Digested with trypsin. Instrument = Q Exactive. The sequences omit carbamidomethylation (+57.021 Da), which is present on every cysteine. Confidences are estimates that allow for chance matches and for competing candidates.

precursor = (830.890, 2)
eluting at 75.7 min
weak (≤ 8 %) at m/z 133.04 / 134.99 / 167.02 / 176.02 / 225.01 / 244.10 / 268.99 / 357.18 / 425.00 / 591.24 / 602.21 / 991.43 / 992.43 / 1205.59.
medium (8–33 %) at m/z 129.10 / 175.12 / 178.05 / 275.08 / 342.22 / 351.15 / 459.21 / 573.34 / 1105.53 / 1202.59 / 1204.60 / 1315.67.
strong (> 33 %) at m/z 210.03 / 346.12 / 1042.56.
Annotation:
- 133.04: a1
- 175.12: y1
- 275.08: b2
- 346.12: b3
- 459.21: b4
- 573.34: y5
- 602.21: b5-NH3
- 1042.56: y10
- 1202.59: y11
- 1315.67: y12
Candidate: CNALCPGTVDTPSLR
ID confidence: 90%
Modifications: only the fixed ones
Molecular formula: C67H113N21O24S2
Calculated mass: 1659.7709 Da
Explained intensity: 55%
Bond coverage: 6 of 14